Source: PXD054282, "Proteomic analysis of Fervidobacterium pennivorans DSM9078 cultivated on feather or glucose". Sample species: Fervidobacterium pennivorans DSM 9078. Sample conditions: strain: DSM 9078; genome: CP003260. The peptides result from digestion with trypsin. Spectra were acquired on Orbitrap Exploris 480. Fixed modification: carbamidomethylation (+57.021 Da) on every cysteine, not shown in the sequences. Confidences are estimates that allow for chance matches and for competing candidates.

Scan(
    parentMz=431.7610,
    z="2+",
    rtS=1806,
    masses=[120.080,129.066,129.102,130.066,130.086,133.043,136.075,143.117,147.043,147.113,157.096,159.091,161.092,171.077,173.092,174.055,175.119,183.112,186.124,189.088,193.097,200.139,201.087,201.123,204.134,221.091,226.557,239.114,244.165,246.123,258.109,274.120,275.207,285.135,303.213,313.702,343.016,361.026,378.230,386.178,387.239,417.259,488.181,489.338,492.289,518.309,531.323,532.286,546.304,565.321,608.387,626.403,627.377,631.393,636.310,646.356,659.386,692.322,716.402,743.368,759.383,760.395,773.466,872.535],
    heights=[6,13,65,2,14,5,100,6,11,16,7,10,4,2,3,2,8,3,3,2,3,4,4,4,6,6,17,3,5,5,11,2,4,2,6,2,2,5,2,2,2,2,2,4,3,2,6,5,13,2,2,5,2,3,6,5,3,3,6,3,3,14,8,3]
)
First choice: FLREIGK
Confidence in the match: probable, 90%
Calculated mass: 861.5072 Da | Precursor error: +0.2 ppm | Explained intensity: 29% | Cleavages seen: 4 of 6 | Taxon: Fervidobacterium pennivorans | Neutral mass: 861.507 Da | Order not fixed by the main ion series: F1-R3
Fragment annotation: 120.08 immonium F, 129.10 y1-H2O, 130.09 y1-NH3, 147.11 y1, 186.12 y2-H2O, 204.13 y2, 417.26 b3, 518.31 a4, 546.30 b4, 631.39 a5, 659.39 b5, 716.40 b6